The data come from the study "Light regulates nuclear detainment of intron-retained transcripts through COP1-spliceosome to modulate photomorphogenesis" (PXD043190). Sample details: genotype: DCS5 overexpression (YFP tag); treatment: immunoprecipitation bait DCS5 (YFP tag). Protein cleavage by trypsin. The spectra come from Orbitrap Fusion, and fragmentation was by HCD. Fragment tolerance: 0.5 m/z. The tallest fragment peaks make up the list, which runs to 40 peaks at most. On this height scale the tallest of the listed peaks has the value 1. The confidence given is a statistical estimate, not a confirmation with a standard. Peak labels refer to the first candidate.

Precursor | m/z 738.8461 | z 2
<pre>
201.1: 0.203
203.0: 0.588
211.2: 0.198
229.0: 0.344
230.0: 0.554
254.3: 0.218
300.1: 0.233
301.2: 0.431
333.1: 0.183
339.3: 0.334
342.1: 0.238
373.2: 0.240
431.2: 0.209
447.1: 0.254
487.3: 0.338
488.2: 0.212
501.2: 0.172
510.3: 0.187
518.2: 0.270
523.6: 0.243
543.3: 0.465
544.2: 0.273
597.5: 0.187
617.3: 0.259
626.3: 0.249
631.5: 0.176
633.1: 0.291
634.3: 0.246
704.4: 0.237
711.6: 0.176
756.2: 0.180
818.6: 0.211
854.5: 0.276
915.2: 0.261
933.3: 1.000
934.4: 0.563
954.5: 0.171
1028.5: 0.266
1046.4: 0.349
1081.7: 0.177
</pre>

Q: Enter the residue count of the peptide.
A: Peptide length = 13 residues.

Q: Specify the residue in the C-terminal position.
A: Leucine or isoleucine [L/I].

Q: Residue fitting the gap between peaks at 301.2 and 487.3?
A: The peaks are 186.1 apart, matching tryptophan (W) with residue mass 186.1.

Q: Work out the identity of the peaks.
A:
| m/z | ion |
|---|---|
| 203.0 | y2 |
| 230.0 | b2 |
| 300.1 | y3-H2O |
| 301.2 | b3 |
| 431.2 | y4 |
| 487.3 | b4 |
| 915.2 | b8-H2O |
| 933.3 | b8 |
| 934.4 | b8 isotope |
| 1028.5 | b9-H2O |
| 1046.4 | b9 |

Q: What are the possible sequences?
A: TQAWSDEDLLDAL
How sure: 0.99

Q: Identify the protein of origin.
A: V-type proton ATPase subunit H (VHA-H, Q9LX65), residues 293 to 305; the same sequence is also encoded elsewhere (other genes: 6).

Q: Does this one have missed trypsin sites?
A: None were missed.